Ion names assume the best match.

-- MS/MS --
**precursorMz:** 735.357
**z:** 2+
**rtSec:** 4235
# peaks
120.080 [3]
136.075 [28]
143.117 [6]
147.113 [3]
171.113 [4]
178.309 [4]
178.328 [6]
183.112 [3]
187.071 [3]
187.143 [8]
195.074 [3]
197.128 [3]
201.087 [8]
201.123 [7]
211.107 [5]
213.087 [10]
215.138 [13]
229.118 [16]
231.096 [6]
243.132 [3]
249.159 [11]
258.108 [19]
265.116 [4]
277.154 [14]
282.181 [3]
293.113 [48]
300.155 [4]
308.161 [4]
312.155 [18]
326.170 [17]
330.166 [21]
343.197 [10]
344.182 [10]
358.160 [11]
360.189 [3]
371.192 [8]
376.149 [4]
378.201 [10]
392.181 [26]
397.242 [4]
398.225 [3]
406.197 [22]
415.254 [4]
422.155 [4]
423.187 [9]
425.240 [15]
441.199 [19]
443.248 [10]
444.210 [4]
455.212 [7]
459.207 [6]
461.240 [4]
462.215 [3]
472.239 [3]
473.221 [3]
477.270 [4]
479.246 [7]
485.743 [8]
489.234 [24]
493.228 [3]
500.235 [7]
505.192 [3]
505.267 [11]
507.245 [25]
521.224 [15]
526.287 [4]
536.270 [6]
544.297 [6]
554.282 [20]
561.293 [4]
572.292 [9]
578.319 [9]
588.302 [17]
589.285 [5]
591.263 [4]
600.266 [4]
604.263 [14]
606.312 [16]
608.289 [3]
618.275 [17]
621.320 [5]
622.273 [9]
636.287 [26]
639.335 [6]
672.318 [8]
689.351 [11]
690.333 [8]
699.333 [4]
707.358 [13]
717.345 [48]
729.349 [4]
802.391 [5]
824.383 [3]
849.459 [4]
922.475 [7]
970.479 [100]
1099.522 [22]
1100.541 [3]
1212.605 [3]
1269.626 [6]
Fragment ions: y6 at 802.39, y8 +PA at 970.48, y8^2 at 485.74, y9 +E at 1099.52, y10 +L at 1212.61, y11 +G at 1269.63, b2 +AE at 201.09, b3 +G at 258.11, b4 +L at 371.19, b5 +E at 500.24, y5-H2O at 621.32, a4 at 343.20, a5 at 472.24, internal EGL at 300.16, imm. F at 120.08, imm. Y at 136.08
Interpretation: AEGLEPAYSFMVR - 99%
Molecular formula: C66H100N16O20S
Theoretical neutral mass: 1468.7021 Da
Matched intensity: 23%
Bonds covered: 5 of 12
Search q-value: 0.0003
Measured neutral mass: 1468.699 Da
Stretches of unproven order: A1-E2, P6-A7, Y8-R13

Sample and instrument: The study covers Yarrowia lipolytica and Rhodotorula toruloides. Sample conditions: strain: IFO0880; material: cells; method: label-free data-dependent acquisition, Orbitrap Fusion Lumos. Digestion protease: trypsin. Precursors were fragmented using HCD.